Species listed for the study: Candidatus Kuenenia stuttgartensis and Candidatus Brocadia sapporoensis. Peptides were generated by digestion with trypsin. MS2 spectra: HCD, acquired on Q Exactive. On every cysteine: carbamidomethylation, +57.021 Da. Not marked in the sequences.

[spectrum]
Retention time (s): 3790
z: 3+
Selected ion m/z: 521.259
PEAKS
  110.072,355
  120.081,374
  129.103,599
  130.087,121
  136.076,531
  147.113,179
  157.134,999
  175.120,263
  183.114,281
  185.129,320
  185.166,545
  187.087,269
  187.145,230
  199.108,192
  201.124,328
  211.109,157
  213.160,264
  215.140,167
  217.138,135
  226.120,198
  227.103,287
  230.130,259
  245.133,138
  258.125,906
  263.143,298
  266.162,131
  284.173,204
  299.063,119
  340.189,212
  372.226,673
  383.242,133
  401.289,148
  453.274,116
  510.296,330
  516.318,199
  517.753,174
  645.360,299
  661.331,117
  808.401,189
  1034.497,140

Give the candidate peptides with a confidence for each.
ALEVDPEFYDVHK
Chance of being right: 99%

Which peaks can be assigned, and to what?
110.072: immonium H; 120.081: immonium F; 129.103: y1-H2O; 130.087: y1-NH3; 136.076: immonium Y; 147.113: y1; 157.134: a2; 185.129: b2; 266.162: y2-H2O; 284.173: y2; 383.242: y3; 517.753: y8++; 661.331: y5; 808.401: y6; 1034.497: y8

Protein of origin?
Similar to Tpr region of human peroxisomal targeting signal-1 receptor Pex5 (KsCSTR_11710, Q1PYD6, Kuenenia stuttgartiensis), residues 270 to 282.

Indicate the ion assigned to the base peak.
Peak at m/z 157.134, assigned a2: the first 2 residues (AL), charge 1+, minus CO.

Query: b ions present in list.
b2.

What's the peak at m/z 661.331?
Peak m/z 661.331 -> y5: the last 5 residues (YDVHK), charge 1+.